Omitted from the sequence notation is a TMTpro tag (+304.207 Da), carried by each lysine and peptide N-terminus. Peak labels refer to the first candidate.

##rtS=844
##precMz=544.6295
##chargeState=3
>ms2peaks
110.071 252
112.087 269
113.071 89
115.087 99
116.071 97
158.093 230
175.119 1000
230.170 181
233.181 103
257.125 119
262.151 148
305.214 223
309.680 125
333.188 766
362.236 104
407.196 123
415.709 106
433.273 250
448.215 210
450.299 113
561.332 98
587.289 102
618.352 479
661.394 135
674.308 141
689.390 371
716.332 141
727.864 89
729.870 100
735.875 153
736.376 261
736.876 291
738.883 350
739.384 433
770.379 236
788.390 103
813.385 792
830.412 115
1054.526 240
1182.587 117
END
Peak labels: immonium R-NH3 112.087, y1-NH3 158.093, y1 175.119, internal AQG 257.125, y2 262.151, intact tag 305.214, y3 333.188, b1 362.236, y7-NH3++ 407.196, y7++ 415.709, b2 433.273, y4 448.215, b3 561.332, y5-NH3 587.289, b4 618.352, a5 661.394, b5 689.390, y6-NH3 716.332, y7-NH3 813.385, y7 830.412, y10-NH3 1054.526, y11-NH3 1182.587
Candidate: GAQGALPERDASR [0.99]
Chemical formula: C61[13C]7H115N21[15N]2O23 | Error: -2.8 ppm | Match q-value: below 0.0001 | From protein: Death-inducer obliterator 1 (DIDO1, Q9BTC0) | Precursor neutral mass: 1630.867 Da

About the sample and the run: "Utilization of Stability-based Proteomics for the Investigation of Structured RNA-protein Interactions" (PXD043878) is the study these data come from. Species sampled: Homo sapiens. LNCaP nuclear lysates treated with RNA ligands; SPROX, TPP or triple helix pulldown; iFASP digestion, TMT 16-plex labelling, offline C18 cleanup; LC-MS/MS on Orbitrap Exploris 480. Recorded for this sample: strain: LNCaP; material: nuclear lysate. Digestion: trypsin. Run on Orbitrap Exploris 480, fragmented with HCD.